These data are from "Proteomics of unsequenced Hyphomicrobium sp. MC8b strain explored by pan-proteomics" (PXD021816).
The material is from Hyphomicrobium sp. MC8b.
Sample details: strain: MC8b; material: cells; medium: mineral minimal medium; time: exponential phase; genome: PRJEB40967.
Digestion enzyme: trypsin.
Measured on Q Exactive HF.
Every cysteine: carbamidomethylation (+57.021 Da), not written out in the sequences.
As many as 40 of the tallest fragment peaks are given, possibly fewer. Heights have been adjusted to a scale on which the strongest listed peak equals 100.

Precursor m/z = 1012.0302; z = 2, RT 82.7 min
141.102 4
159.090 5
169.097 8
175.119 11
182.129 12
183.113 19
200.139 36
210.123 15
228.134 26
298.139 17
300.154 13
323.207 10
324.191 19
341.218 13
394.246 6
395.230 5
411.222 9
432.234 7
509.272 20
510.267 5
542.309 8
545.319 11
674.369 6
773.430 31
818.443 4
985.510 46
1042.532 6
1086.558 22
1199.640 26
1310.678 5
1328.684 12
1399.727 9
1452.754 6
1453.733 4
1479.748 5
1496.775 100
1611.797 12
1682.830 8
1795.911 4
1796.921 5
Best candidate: QVLADPAELTPDVEIWAR
ID confidence: 99%
Elemental formula: C91H143N23O29
Calculated mass: 2022.0422 Da
Explained intensity: 88%
Cleavages seen: 13 of 17
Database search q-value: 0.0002
Protein: N-terminal double-transmembrane domain-containing protein (SAMN04488557_0912, A0A1I7N0B6)
Residues: 465-482
Order not shown by the fragments: Q1-V2, P11-D12, V13-E14, W16-A17
Fragment assignments: 141.10 = internal-PA-CO; 159.09 = W immonium; 169.10 = internal-PA; 175.12 = y1; 200.14 = a2; 210.12 = b2-H2O; 228.13 = b2; 298.14 = internal-PAE; 300.15 = internal-LAD; 323.21 = b3-H2O; 324.19 = b3-NH3; 341.22 = b3; 394.25 = b4-H2O; 395.23 = b4-NH3; 411.22 = internal-PAEL; 432.23 = y3; 509.27 = b5-H2O; 545.32 = y4; 773.43 = y6; 985.51 = y8; 1086.56 = y9; 1199.64 = y10; 1310.68 = y11-H2O; 1328.68 = y11; 1399.73 = y12; 1479.75 = y13-NH3; 1496.78 = y13; 1611.80 = y14; 1682.83 = y15; 1795.91 = y16; 1796.92 = y16 iso1